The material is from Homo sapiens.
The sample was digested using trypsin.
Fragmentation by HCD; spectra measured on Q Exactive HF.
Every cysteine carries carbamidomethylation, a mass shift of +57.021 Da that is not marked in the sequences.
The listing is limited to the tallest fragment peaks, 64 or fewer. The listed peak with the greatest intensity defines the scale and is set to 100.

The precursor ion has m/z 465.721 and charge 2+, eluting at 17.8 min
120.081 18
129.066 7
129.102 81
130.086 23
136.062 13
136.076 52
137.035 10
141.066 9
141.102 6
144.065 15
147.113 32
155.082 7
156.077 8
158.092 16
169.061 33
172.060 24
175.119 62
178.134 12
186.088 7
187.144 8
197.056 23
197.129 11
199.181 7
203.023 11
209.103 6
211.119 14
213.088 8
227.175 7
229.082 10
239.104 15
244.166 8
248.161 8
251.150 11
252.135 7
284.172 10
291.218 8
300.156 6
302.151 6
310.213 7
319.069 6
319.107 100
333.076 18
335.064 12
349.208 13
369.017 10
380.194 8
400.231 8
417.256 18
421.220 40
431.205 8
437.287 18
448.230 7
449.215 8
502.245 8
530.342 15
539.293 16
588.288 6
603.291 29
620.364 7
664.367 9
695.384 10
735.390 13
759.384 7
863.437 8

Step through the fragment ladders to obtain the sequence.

From precursor m/z 465.721 and charge 2+, the neutral mass comes to 929.427 Da.

y-ion series, C-terminus onward, starting at 19.018 (water plus a proton):
y1 147.113: +128.095 = K
y2 284.172: +137.059 = H
y3 431.205: +147.033 = M(+15.99)
y4 502.245: +71.040 = A
y5 603.291: +101.046 = T
y? 759.384: +156.093 = a gap, perhaps R, or G + V
Taking the last y ion from MH+ leaves 171.05 = a gap, perhaps G + N

The b series is read from the N-terminus and starts from a proton (1.007):
b? 172.060: +171.053 = a gap, perhaps G + N
b? 229.082: +57.022 = G

From b 229.082, y 603.291 and the neutral mass: 99.07 = V

That gives [171.053 Da]GVTAM[Oxidation]HK; these steps do not settle the rest.

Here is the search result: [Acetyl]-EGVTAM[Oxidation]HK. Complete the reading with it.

[Acetyl]-E weighs 171.053, for the gap of 171.053.
The whole peptide comes to 929.428 Da, against 929.427 measured.

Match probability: 0.90
Marked peaks: y1 147.113 | y2 284.172 | y3 431.205 | y4 502.245 | y5 603.291 | y5²⁺ 302.151 | y7 759.384 | y7²⁺ 380.194 | b1 172.060 | b2 229.082 | y1-H2O 129.102 | y1-NH3 130.086 | y5-CH4SO 539.293 | y7-CH4SO 695.384 | a1 144.065 | a3 300.156